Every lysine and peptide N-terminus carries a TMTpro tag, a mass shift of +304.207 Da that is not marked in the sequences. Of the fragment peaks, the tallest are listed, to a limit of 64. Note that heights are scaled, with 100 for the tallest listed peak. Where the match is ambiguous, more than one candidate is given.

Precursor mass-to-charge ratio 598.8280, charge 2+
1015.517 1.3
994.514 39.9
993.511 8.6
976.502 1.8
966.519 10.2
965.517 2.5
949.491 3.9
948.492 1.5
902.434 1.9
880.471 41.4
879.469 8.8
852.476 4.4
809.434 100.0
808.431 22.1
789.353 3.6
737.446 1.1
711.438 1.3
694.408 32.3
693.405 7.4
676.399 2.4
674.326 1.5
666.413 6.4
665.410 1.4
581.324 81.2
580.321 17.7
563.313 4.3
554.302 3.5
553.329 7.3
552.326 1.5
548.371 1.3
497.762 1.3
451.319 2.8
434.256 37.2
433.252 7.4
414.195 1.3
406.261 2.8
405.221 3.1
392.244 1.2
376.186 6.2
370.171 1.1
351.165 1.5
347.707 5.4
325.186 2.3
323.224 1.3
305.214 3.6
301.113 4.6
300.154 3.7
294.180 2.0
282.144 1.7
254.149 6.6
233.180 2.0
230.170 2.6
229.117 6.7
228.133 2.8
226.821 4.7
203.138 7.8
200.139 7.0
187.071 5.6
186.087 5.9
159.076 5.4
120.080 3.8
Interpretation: EFLDANLA 99%
PTMs: only the fixed ones
Molecular formula: C48[13C]7H86N10[15N]2O17
Monoisotopic mass: 1195.6409 Da
Error: +0.4 ppm
Explained intensity: 76%
Cleavages seen: 6 of 7
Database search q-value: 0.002
Measured neutral mass: 1195.641 Da
Order not shown by the fragments: L7-A8
Peak labels: 809.434 [b(4)+], 581.324 [b(2)+], 880.471 [b(5)+], 994.514 [b(6)+], 434.256 [b(1)+], 694.408 [b(3)+], 966.519 [a(6)+], 203.138 [y(2)+], 553.329 [a(2)+], 200.139 [NL-CO internal], 229.117 [LD internal], 666.413 [a(3)+], 376.186 [FLD internal], 186.087 [AN internal], 187.071 [DA internal], 159.076 [DA-CO internal], 301.113 [DAN internal], 852.476 [a(5)+], 563.313 [b(2)-H2O+], 120.080 [imm. F], 300.154 [y(3)-NH3+], 305.214 [intact tag], 228.133 [NL internal], 406.261 [a(1)+], 676.399 [b(3)-H2O+], 976.502 [b(6)-H2O+], 414.195 [LDAN internal]

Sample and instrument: The proteins were cleaved with trypsin. MS/MS acquired on Orbitrap Fusion Lumos.